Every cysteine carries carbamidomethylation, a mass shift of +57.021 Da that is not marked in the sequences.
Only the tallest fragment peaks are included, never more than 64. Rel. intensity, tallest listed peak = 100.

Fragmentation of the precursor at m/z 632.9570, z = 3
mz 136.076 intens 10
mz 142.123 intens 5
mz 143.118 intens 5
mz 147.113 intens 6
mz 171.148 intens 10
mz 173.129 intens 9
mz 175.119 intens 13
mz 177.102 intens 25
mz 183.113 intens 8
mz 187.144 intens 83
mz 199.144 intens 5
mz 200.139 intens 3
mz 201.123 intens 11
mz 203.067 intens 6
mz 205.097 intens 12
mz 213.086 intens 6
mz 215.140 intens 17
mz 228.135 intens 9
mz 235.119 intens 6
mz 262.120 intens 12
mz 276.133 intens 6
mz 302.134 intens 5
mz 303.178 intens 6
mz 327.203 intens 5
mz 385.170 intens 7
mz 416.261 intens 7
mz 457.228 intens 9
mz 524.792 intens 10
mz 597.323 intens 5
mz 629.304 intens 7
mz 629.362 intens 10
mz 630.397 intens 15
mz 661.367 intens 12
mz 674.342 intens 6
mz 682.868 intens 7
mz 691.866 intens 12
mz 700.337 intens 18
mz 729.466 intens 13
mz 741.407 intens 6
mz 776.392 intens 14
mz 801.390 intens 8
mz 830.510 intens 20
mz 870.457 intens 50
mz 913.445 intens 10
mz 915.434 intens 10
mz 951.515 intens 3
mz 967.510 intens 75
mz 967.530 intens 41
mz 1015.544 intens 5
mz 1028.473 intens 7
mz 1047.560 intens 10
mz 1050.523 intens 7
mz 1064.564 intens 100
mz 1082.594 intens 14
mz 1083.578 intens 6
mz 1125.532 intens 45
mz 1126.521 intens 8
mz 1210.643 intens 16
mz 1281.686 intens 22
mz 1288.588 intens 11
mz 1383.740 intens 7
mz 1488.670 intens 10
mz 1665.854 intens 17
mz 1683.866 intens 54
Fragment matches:
136.076: imm. Y
175.119: y1
177.102: a2
205.097: b2
262.120: b3
457.228: y9++
661.367: y7
776.392: y8
913.445: y9
1028.473: y10
1125.532: y11
1288.588: y12
1488.670: y14
Leading candidate: GFGFAEYPDHDSAASAVR (prob. 0.98)
Chemical formula: C84H117N23O28
Calculated monoisotopic mass: 1895.8438 Da
Intensity explained: 19%
Bond coverage: 10 of 17
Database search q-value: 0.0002
Neutral mass: 1895.849 Da

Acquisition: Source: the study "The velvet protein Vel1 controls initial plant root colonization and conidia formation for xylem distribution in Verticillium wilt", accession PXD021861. The analysed material came from Verticillium dahliae JR2. The sample: strain: JR2; material: mycelium; medium: potato dextrose medium; time: 72 h growth; extract: GFP-Trap affinity pull-down. The protease used was trypsin. The measurements were made on Q Exactive HF. Fragment m/z values are singly charged equivalents where a charge could be assigned, and as recorded otherwise.